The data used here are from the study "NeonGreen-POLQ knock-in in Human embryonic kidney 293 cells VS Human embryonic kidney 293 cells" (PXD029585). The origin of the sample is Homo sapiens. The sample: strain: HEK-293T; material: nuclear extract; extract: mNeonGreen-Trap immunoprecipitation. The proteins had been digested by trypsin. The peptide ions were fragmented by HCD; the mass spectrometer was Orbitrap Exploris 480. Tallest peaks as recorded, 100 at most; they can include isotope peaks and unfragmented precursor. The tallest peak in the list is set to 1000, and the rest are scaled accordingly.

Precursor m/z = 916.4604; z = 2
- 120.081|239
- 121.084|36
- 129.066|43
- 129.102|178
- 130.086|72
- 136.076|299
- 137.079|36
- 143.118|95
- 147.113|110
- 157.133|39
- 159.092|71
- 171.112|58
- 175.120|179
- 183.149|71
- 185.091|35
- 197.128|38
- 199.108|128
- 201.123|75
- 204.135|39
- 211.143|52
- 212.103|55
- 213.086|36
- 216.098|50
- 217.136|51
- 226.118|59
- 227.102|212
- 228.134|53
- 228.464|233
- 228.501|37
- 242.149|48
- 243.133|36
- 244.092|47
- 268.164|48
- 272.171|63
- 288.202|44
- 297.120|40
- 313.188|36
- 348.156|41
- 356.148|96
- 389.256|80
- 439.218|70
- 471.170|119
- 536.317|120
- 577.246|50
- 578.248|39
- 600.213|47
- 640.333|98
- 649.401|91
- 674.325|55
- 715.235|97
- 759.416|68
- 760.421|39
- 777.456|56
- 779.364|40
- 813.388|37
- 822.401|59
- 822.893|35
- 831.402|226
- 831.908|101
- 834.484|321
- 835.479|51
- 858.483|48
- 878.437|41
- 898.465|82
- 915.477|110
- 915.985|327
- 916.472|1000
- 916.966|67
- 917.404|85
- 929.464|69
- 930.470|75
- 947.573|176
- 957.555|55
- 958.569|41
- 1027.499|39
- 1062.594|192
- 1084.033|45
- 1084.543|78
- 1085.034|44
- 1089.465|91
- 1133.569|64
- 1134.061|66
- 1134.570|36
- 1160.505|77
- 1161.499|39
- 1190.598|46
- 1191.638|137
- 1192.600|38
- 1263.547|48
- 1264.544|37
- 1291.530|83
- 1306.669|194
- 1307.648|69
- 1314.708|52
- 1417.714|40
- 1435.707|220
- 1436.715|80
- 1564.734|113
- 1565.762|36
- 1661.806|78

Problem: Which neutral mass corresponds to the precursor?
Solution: M = (m/z − 1.00728) × 2 = 1830.906 Da.

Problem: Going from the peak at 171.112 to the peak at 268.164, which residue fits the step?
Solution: Taking the difference yields 97.052, in agreement with proline (P), residue mass 97.053.

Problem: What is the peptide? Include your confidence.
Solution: GLPEEDEDLGQIFTIR [99%]

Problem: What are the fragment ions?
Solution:
* 120.081 = immonium F
* 121.084 = immonium F 13C
* 143.118 = a2
* 171.112 = b2
* 175.120 = y1
* 268.164 = b3
* 288.202 = y2
* 389.256 = y3
* 471.170 = int PEED
* 536.317 = y4
* 600.213 = int PEEDE
* 649.401 = y5
* 777.456 = y6
* 822.401 = y14-H2O^2+
* 822.893 = y14-NH3^2+
* 831.402 = y14^2+
* 831.908 = y14^2+ 13C
* 834.484 = y7
* 947.573 = y8
* 1062.594 = y9
* 1191.638 = y10
* 1306.669 = y11
* 1417.714 = y12-H2O
* 1435.707 = y12
* 1436.715 = y12 13C
* 1564.734 = y13
* 1661.806 = y14

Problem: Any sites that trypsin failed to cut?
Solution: No.

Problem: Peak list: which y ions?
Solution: y1, y2, y3, y4, y5, y6, y7, y8, y9, y10, y11, y12, y13 and y14.